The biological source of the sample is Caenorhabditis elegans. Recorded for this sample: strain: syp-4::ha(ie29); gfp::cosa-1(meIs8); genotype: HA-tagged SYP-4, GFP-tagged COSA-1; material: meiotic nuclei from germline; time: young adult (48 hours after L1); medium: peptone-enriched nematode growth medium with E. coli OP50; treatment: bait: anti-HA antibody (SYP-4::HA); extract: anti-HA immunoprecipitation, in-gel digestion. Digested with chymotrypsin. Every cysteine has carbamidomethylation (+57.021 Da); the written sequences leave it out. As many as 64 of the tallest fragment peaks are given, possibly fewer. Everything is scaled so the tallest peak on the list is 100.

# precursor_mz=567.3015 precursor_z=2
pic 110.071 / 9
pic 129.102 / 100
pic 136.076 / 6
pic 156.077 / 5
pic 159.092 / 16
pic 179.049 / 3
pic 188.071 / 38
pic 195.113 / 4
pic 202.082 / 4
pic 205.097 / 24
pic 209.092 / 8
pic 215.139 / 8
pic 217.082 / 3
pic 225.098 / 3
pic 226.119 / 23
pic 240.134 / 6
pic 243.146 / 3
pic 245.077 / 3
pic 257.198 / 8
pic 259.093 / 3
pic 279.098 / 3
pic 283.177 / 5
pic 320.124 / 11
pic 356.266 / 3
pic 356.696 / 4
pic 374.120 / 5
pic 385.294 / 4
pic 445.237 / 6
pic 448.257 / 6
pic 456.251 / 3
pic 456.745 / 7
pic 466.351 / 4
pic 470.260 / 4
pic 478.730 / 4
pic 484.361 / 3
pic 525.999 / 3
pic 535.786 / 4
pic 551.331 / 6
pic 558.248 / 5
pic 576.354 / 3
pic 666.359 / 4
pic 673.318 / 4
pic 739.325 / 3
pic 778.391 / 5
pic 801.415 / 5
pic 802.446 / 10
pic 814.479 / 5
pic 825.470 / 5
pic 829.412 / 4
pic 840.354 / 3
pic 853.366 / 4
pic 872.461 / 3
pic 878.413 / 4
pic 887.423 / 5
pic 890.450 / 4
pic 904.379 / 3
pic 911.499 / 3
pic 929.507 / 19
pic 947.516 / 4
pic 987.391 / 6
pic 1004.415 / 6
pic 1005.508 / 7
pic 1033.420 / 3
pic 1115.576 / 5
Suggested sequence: KKKVENSDW, very high
Mods: none
Theoretical neutral mass: 1132.5877 Da
Protein match: J domain-containing protein (dnj-7, P91189)
Residues: 262-270
Specificity: one end was not made by the enzyme
Order taken from the database: E5-S7
Fragment assignments:
m/z 205.10: y1
m/z 929.51: b8
m/z 159.09: imm. W
m/z 320.12: y2
m/z 257.20: b2
m/z 456.75: b8-NH3²⁺
m/z 1005.51: y8
m/z 814.48: b7
m/z 385.29: b3
m/z 466.35: b4-H2O
m/z 456.25: b8-H2O²⁺
m/z 484.36: b4
m/z 356.27: KKV internal
m/z 911.50: b8-H2O